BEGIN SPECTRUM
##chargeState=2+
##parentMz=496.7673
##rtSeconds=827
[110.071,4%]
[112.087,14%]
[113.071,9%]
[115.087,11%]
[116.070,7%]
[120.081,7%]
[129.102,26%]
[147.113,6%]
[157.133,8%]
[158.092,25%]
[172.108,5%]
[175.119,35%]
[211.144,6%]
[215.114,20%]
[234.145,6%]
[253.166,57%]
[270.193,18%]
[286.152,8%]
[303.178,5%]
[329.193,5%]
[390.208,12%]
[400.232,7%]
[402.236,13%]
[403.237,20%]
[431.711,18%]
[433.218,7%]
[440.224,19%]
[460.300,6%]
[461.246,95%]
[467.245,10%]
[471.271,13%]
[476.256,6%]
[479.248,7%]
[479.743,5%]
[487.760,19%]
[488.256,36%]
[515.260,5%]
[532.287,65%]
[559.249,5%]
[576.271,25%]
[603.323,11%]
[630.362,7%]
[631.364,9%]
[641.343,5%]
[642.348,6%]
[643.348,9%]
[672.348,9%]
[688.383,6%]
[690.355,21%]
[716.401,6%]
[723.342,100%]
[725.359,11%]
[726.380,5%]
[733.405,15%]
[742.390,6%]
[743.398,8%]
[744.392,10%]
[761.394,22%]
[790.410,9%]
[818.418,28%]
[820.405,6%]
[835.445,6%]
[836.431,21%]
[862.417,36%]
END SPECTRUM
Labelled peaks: [(723.342, "y7"), (461.246, "y5"), (532.287, "b4"), (253.166, "b2-NH3"), (488.256, "prec-NH3²⁺"), (862.417, "y8-NH3"), (175.119, "y1"), (818.418, "b8"), (158.092, "y1-NH3"), (576.271, "y6"), (761.394, "b7"), (690.355, "b6"), (215.114, "y2-NH3"), (440.224, "y8²⁺"), (487.760, "prec-H2O²⁺"), (431.711, "y8-NH3²⁺"), (270.193, "b2"), (112.087, "imm. R-NH3"), (390.208, "y4"), (603.323, "b5"), (672.348, "b6-H2O"), (286.152, "y3-NH3"), (120.081, "imm. F"), (400.232, "b3-NH3"), (515.260, "b4-NH3"), (559.249, "y6-NH3"), (303.178, "y3")]
Candidates:
1. IRFDASAGR | almost certain
Mods: none; Chemical formula: C42H69N15O13; Monoisotopic mass: 991.5199 Da; Error: +0.1 ppm; Matched intensity: 69%; Bond coverage: 8 of 8; Protein: Uncharacterized protein (Amuc_1828, B2UN35); Position in protein: 804-812

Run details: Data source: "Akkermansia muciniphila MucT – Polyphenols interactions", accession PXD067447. Biological source: Akkermansia muciniphila ATCC BAA-835. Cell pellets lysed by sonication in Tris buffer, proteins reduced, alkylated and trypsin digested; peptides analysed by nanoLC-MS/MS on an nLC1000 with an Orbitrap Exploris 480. Sample details: strain: MucT (ATCC BAA-835); material: cells; medium: basal medium; treatment: vehicle control; time: 21 h. Protease for the digest: trypsin. Fragmentation was carried out by HCD, with Orbitrap Exploris 480 as the instrument.